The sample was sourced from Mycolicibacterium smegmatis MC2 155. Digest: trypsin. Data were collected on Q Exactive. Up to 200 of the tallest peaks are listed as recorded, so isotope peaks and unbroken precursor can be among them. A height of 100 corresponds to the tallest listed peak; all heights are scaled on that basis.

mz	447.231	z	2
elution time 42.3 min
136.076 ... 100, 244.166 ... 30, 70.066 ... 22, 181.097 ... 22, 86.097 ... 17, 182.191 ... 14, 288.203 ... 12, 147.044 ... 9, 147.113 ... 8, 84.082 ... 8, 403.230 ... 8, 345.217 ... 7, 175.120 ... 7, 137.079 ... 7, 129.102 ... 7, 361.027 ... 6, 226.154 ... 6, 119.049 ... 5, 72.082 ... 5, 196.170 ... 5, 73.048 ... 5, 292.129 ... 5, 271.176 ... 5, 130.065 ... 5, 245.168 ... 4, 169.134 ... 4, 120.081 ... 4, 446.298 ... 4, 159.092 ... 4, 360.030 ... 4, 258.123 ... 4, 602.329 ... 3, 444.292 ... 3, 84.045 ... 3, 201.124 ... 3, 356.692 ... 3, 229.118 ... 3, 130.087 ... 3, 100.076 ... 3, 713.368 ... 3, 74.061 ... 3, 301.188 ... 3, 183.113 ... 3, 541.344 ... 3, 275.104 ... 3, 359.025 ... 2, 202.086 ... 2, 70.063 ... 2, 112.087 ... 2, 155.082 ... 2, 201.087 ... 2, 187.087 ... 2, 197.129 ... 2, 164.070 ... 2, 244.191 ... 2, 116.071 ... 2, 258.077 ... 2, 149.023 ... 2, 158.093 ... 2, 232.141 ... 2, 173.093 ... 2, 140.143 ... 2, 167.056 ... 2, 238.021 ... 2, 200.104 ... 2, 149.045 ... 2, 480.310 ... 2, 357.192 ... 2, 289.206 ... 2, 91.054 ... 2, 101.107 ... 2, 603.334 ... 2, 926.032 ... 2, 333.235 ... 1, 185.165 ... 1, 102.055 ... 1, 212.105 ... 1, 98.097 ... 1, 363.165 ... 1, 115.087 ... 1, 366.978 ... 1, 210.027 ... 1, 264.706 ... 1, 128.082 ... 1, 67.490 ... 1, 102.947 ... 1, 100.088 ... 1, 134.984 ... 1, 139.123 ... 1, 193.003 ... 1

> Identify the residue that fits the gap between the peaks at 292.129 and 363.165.
Taking the difference yields 71.036, in agreement with alanine (A), residue mass 71.037.

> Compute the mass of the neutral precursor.
It comes to 892.447 Da, via (m/z − 1.00728) × 2.

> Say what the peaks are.
y(1) 147.113
y(2) 244.166
y(3) 345.217
y(5) 602.329
b(2) 292.129
b(3) 363.165
y(1)-H2O 129.102
y(1)-NH3 130.087
y(2)-H2O 226.154
y(6)-NH3 713.368
y(6)-H2O++ 356.692
b(2)-NH3 275.104
internal QA 200.104
internal AW 258.123
Imm-P 70.066
Imm-T 74.061
Imm-Q-NH3 84.045
Imm-K-NH3 84.082
Imm-K 101.107
Imm-Y 136.076
Imm-W 159.092
Imm-Y isotope 137.079
y(2) isotope 245.168
y(6)-H2O++ isotope 357.192
y(5) isotope 603.334

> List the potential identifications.
YQAWTPK (98%)